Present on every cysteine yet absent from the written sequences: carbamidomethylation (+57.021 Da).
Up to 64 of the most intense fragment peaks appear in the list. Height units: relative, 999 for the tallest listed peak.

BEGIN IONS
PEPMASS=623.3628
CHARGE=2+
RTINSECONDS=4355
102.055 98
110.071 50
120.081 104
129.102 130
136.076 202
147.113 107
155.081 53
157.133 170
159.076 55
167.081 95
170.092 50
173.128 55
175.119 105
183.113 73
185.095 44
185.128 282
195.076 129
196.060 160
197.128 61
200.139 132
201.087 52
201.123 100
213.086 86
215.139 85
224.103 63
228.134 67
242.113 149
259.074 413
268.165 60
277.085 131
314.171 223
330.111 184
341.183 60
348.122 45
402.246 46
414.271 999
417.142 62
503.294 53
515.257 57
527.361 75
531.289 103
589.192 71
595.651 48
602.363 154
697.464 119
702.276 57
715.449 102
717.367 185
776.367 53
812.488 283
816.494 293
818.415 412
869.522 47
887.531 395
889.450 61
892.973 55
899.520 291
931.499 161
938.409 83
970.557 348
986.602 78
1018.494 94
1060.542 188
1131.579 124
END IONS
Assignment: ASTVATIVNTLR, 99%
Modified residues: none; Calculated mass: 1244.7089 Da; Precursor mass error: +1.8 ppm; Matched intensity: 17%; Cleavages seen: 8 of 11; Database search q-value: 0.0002; Protein: ATP synthase subunit alpha (atpA, A0A6N2U709); Location: 210-221; Stretches of unproven order: A1-S2, N9-L11
Annotation: y1 175.119, y4 503.294, y5 602.363, y6 715.449, y7 816.494, y8 887.531, y9 986.602, b2 159.076, y8-18 869.522, b3-18 242.113, b4-18 341.183
Likely also present: IAEITWEQVR, charge 2, m/z 622.83; its peaks: b2 185.128, b3 314.171, y3 402.246, y4 531.289, y5 717.367, y6 818.415, y7 931.499, y8 1060.542, y9 1131.579

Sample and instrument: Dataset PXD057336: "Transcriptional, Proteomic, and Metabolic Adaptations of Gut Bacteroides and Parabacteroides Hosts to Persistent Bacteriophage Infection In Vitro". Protease used: trypsin. Acquisition details: instrument Orbitrap Exploris 480, fragmentation HCD.